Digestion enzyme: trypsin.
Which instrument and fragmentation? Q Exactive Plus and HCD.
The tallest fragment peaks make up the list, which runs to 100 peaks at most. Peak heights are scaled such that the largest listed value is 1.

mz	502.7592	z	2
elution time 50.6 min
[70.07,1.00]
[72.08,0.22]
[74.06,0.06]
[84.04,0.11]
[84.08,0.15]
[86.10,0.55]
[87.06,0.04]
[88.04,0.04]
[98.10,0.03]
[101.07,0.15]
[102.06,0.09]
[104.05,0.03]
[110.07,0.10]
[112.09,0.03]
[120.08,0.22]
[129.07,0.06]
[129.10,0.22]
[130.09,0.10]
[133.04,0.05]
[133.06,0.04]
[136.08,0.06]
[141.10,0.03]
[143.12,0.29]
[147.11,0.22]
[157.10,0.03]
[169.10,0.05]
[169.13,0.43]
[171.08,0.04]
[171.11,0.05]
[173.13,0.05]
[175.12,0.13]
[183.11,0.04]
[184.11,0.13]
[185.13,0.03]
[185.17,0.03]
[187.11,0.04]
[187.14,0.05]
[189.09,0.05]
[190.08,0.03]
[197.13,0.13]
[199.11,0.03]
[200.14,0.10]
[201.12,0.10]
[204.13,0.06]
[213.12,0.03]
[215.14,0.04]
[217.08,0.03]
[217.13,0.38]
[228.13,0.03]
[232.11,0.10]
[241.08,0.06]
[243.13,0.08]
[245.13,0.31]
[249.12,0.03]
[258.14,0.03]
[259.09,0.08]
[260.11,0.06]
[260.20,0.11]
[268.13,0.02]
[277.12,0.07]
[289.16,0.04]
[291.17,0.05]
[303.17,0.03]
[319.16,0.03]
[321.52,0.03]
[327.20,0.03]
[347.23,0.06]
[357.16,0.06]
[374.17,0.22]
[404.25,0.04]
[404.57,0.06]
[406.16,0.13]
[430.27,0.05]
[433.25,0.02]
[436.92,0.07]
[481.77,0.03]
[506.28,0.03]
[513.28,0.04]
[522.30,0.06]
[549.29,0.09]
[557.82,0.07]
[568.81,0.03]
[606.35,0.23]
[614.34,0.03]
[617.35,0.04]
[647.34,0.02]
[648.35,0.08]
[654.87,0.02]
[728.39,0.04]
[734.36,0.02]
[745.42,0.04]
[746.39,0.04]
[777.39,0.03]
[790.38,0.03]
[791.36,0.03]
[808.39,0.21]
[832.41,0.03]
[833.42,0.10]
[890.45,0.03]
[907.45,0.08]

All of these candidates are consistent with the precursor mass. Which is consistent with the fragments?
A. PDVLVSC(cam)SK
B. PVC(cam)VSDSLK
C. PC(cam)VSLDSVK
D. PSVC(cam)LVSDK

Pick B, PVC(cam)VSDSLK. b and y ions matched: 2 for A, 9 for B, 4 for C and 2 for D.

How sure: 99%
What each peak is:
P immonium: 70.07
V immonium: 72.08
K-NH3 immonium: 84.08
L/I immonium: 86.10
D immonium: 88.04
y1-H2O+: 129.10
y1-NH3+: 130.09
C(cam) immonium: 133.04
y1+: 147.11
a2+: 169.13
b2+: 197.13
y2+: 260.20
y3+: 347.23
b3+: 357.16
y5+: 549.29
y6+: 648.35
y7-H2O+: 790.38
y7-NH3+: 791.36
y7+: 808.39
y8+: 907.45